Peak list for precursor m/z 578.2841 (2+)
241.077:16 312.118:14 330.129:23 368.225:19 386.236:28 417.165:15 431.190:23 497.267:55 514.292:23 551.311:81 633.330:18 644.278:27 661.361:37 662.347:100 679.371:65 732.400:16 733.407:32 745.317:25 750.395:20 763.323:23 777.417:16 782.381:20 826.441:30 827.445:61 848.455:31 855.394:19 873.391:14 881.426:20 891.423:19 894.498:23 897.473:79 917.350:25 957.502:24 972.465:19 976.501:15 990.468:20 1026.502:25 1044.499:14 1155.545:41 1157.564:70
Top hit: EEAFQGTKVF (prob. 0.99)
Mods: none; Source protein: Proteasome activator complex subunit 3 (PSME3, P61289); Position in protein: 93-102
Labelled peaks:
241.077 16 b2-H2O
312.118 14 b3-H2O
330.129 23 b3
368.225 19 unknown
386.236 28 internal GTKV
417.165 15 unknown
431.190 23 unknown
497.267 55 unknown
514.292 23 unknown
551.311 81 y5
633.330 18 unknown
644.278 27 b6-H2O
661.361 37 y6-H2O
662.347 100 y6-NH3
679.371 65 y6
732.400 16 unknown
733.407 32 unknown
745.317 25 b7-H2O
750.395 20 unknown
763.323 23 b7
777.417 16 unknown
782.381 20 unknown
826.441 30 y7
827.445 61 unknown
848.455 31 unknown
855.394 19 unknown
873.391 14 b8-H2O
881.426 20 unknown
891.423 19 b8
894.498 23 unknown
897.473 79 y8
917.350 25 unknown
957.502 24 unknown
972.465 19 b9-H2O
976.501 15 unknown
990.468 20 b9
1026.502 25 y9
1044.499 14 unknown
1155.545 41 precursor
1157.564 70 unknown

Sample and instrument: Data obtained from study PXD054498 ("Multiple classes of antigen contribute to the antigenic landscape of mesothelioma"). Origin (species): Homo sapiens. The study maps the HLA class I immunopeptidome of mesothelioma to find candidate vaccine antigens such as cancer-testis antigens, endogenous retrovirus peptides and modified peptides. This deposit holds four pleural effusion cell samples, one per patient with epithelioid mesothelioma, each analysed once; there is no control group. Recorded for this sample: material: pleural effusion cells; clinical group: epithelioid malignant pleural mesothelioma; extract: HLA class I peptides (W6/32 immunoprecipitation). Peptides analyzed as is, no protease digest. Instrument of acquisition: Bruker Daltonics timsTOF series.